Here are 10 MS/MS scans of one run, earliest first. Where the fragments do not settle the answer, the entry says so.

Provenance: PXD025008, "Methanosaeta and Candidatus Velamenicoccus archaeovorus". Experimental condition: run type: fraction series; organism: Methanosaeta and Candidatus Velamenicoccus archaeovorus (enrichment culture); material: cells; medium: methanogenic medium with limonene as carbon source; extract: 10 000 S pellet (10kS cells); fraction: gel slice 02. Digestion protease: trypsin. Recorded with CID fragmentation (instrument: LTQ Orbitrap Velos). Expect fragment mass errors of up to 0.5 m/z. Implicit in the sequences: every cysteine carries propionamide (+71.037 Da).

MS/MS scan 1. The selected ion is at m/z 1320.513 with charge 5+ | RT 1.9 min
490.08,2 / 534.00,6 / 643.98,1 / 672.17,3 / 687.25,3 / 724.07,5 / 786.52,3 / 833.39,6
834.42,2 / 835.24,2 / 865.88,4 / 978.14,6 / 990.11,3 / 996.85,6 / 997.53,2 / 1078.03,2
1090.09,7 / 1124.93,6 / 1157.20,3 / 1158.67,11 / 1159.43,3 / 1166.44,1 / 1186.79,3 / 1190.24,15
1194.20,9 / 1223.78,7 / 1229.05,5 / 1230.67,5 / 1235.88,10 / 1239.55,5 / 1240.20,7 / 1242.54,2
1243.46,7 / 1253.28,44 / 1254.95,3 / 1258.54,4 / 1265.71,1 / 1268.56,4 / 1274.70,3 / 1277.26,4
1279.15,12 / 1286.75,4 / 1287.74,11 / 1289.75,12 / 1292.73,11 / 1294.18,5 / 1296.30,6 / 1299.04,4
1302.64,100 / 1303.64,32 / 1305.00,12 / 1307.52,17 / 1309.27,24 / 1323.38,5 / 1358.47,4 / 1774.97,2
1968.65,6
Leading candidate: no confident match

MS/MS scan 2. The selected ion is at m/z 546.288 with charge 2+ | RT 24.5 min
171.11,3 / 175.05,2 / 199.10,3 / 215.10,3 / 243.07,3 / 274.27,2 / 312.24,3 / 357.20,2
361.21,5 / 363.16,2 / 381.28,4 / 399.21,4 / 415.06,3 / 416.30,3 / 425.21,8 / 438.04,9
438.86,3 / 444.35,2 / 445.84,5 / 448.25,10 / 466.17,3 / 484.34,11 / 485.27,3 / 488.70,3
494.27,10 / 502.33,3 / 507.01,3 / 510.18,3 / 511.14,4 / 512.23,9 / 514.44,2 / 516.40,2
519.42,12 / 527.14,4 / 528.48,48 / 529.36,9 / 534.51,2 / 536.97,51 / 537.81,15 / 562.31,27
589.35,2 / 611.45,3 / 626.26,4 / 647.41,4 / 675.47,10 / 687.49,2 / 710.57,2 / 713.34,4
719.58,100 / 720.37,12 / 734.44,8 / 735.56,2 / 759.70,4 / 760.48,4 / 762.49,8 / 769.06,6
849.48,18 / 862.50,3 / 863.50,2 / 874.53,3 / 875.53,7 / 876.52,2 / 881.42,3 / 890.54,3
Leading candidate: EISSLNSSVR
Probability: 99%
Matched peaks:
171.11,3 <none> / 175.05,2 <y1+> / 199.10,3 <none> / 215.10,3 <a2+> / 243.07,3 <b2+> / 274.27,2 <y2+> / 312.24,3 <b3-H2O+> / 357.20,2 <none>
361.21,5 <y3+> / 363.16,2 <none> / 381.28,4 <none> / 399.21,4 <b4-H2O+> / 415.06,3 <none> / 416.30,3 <none> / 425.21,8 <y8++> / 438.04,9 <none>
438.86,3 <none> / 444.35,2 <none> / 445.84,5 <none> / 448.25,10 <y4+> / 466.17,3 <none> / 484.34,11 <none> / 485.27,3 <none> / 488.70,3 <none>
494.27,10 <none> / 502.33,3 <a5+> / 507.01,3 <none> / 510.18,3 <none> / 511.14,4 <none> / 512.23,9 <b5-H2O+> / 514.44,2 <none> / 516.40,2 <none>
519.42,12 <none> / 527.14,4 <none> / 528.48,48 <none> / 529.36,9 <none> / 534.51,2 <none> / 536.97,51 <prec-H2O++> / 537.81,15 <none> / 562.31,27 <y5+>
589.35,2 <none> / 611.45,3 <none> / 626.26,4 <b6-H2O+> / 647.41,4 <none> / 675.47,10 <y6+> / 687.49,2 <none> / 710.57,2 <none> / 713.34,4 <b7-H2O+>
719.58,100 <none> / 720.37,12 <none> / 734.44,8 <none> / 735.56,2 <none> / 759.70,4 <none> / 760.48,4 <none> / 762.49,8 <y7+> / 769.06,6 <none>
849.48,18 <y8+> / 862.50,3 <none> / 863.50,2 <none> / 874.53,3 <none> / 875.53,7 <none> / 876.52,2 <none> / 881.42,3 <none> / 890.54,3 <none>

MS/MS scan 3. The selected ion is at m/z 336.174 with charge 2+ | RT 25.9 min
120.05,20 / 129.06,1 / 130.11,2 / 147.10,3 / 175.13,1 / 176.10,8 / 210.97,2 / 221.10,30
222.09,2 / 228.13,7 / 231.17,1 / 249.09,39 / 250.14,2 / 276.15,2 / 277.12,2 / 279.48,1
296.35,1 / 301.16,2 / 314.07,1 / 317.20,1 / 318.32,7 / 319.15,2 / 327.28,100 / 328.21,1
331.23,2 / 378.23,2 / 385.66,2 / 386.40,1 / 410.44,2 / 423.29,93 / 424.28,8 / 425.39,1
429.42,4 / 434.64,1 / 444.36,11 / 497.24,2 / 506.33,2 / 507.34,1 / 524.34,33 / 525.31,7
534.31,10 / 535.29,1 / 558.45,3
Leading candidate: unassigned

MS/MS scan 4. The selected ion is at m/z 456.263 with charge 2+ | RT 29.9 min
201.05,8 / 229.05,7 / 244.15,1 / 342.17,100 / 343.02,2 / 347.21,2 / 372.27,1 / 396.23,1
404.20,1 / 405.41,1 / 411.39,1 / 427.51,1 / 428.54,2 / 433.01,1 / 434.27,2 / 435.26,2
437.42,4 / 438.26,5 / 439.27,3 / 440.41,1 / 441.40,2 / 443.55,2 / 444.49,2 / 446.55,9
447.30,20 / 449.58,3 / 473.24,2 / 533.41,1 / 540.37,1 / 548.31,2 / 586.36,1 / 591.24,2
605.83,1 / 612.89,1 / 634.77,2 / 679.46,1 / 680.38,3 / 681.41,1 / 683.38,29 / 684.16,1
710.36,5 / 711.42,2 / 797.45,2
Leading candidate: DLPITPQK
Probability: 70%
Lower-ranked matches: other (prob. 30%)
Matched peaks:
201.05,8 <a2+> / 229.05,7 <b2+> / 244.15,1 <none> / 342.17,100 <y6++> / 343.02,2 <none> / 347.21,2 <none> / 372.27,1 <none> / 396.23,1 <none>
404.20,1 <none> / 405.41,1 <none> / 411.39,1 <none> / 427.51,1 <none> / 428.54,2 <none> / 433.01,1 <none> / 434.27,2 <none> / 435.26,2 <none>
437.42,4 <none> / 438.26,5 <none> / 439.27,3 <none> / 440.41,1 <none> / 441.40,2 <none> / 443.55,2 <none> / 444.49,2 <none> / 446.55,9 <none>
447.30,20 <prec-H2O++> / 449.58,3 <none> / 473.24,2 <y4+> / 533.41,1 <none> / 540.37,1 <none> / 548.31,2 <none> / 586.36,1 <none> / 591.24,2 <none>
605.83,1 <none> / 612.89,1 <none> / 634.77,2 <none> / 679.46,1 <none> / 680.38,3 <none> / 681.41,1 <none> / 683.38,29 <y6+> / 684.16,1 <none>
710.36,5 <none> / 711.42,2 <none> / 797.45,2 <none>

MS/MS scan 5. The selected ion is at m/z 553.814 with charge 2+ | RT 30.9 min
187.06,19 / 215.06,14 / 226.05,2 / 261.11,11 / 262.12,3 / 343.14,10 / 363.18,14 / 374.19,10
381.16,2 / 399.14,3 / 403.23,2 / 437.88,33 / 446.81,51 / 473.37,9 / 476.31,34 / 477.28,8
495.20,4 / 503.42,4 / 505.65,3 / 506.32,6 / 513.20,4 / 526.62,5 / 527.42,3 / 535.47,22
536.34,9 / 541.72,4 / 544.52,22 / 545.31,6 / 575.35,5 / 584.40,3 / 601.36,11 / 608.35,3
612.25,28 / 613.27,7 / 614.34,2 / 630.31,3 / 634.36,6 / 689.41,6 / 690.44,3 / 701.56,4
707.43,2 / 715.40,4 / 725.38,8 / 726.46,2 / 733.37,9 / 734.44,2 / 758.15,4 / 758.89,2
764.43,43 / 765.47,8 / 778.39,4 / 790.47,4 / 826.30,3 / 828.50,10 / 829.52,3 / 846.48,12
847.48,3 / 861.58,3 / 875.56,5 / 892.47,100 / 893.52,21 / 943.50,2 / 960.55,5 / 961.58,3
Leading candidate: no reliable match

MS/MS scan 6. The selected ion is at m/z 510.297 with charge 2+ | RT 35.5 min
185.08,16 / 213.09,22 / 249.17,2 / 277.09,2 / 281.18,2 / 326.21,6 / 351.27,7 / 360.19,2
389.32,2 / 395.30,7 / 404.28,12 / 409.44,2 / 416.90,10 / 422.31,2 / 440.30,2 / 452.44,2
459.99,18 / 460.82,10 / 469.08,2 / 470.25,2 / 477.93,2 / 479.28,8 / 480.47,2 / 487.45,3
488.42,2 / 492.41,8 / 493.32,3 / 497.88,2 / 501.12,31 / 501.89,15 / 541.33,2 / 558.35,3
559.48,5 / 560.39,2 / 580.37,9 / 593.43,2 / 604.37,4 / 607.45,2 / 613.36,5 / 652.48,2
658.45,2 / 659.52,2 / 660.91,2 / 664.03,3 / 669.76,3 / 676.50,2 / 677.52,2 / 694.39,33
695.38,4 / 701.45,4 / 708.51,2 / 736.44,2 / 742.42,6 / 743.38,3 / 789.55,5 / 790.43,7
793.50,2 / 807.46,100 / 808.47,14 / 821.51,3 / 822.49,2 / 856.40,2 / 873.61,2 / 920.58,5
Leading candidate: LVLTDVFGR
Probability: 65%
Lower-ranked matches: other (prob. 35%)
Matched peaks:
185.08,16 <a2+> / 213.09,22 <b2+> / 249.17,2 <none> / 277.09,2 <none> / 281.18,2 <none> / 326.21,6 <b3+> / 351.27,7 <none> / 360.19,2 <none>
389.32,2 <none> / 395.30,7 <none> / 404.28,12 <y7++> / 409.44,2 <none> / 416.90,10 <none> / 422.31,2 <none> / 440.30,2 <none> / 452.44,2 <none>
459.99,18 <none> / 460.82,10 <none> / 469.08,2 <none> / 470.25,2 <none> / 477.93,2 <none> / 479.28,8 <none> / 480.47,2 <none> / 487.45,3 <none>
488.42,2 <none> / 492.41,8 <none> / 493.32,3 <none> / 497.88,2 <none> / 501.12,31 <prec-H2O++> / 501.89,15 <none> / 541.33,2 <none> / 558.35,3 <none>
559.48,5 <none> / 560.39,2 <none> / 580.37,9 <none> / 593.43,2 <none> / 604.37,4 <none> / 607.45,2 <none> / 613.36,5 <a6+> / 652.48,2 <none>
658.45,2 <none> / 659.52,2 <none> / 660.91,2 <none> / 664.03,3 <none> / 669.76,3 <none> / 676.50,2 <none> / 677.52,2 <none> / 694.39,33 <y6+>
695.38,4 <y6+ isotope> / 701.45,4 <none> / 708.51,2 <none> / 736.44,2 <none> / 742.42,6 <none> / 743.38,3 <none> / 789.55,5 <y7-H2O+> / 790.43,7 <y7-NH3+>
793.50,2 <none> / 807.46,100 <y7+> / 808.47,14 <y7+ isotope> / 821.51,3 <none> / 822.49,2 <none> / 856.40,2 <none> / 873.61,2 <none> / 920.58,5 <none>

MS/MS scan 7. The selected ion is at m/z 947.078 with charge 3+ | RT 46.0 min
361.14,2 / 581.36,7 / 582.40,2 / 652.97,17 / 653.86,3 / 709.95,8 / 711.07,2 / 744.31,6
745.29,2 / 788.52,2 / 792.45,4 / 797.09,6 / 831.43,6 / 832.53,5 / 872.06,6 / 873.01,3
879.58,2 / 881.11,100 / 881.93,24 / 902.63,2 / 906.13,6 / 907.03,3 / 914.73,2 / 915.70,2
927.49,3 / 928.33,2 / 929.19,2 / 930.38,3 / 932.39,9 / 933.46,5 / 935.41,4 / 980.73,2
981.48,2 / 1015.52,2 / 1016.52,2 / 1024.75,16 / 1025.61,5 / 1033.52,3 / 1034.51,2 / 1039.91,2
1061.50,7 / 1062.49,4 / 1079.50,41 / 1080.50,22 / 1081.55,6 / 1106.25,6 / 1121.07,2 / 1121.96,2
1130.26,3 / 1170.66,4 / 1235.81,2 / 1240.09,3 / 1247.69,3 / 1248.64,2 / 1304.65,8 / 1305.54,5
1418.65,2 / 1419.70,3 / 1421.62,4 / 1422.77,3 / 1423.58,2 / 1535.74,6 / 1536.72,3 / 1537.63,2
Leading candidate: unassigned

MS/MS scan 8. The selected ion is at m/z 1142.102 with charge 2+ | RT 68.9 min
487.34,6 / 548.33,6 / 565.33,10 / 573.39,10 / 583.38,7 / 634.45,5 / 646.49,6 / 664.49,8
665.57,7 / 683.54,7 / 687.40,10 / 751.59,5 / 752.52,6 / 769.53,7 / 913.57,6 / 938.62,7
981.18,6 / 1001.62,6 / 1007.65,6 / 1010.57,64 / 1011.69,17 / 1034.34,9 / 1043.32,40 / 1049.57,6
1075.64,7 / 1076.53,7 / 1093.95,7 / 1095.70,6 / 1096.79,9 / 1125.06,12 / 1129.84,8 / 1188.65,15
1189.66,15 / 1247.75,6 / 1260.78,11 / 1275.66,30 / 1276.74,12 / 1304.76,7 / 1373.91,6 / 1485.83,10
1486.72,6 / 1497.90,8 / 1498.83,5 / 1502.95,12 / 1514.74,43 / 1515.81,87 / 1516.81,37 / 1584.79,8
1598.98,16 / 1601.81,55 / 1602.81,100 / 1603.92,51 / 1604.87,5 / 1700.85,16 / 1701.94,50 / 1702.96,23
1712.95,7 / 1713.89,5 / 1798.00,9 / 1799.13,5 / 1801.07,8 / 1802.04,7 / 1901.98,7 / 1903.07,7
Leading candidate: unknown

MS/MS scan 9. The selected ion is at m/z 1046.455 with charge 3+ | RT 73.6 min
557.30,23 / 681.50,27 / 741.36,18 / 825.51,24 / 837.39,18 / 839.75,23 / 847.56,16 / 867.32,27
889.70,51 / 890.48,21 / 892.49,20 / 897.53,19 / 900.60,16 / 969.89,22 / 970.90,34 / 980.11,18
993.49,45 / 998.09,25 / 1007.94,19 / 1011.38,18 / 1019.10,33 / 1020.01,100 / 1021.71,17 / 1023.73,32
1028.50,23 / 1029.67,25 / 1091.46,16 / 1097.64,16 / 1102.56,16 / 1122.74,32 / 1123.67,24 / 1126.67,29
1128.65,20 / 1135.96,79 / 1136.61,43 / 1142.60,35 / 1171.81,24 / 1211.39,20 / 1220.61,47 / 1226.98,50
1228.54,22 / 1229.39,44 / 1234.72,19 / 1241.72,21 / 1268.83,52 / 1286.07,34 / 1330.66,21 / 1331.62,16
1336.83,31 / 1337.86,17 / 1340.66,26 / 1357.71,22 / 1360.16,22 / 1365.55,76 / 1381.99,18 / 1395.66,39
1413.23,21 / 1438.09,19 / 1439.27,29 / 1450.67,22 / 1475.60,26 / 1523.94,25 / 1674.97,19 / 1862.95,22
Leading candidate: unassigned

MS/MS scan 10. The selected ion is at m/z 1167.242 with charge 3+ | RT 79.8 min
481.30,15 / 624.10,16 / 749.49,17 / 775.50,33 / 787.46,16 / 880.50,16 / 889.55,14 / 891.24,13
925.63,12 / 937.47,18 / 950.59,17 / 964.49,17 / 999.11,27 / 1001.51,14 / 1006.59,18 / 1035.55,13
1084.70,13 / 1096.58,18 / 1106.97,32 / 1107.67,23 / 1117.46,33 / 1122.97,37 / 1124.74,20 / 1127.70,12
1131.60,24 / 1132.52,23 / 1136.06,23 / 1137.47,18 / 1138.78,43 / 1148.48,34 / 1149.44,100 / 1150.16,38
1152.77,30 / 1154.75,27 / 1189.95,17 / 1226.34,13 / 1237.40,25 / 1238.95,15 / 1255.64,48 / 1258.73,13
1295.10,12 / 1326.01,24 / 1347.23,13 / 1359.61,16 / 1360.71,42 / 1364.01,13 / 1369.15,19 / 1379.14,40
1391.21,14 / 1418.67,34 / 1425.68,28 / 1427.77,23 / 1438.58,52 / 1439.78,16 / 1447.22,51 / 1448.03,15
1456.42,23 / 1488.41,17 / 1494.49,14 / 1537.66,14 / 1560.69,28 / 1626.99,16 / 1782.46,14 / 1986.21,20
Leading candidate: unidentified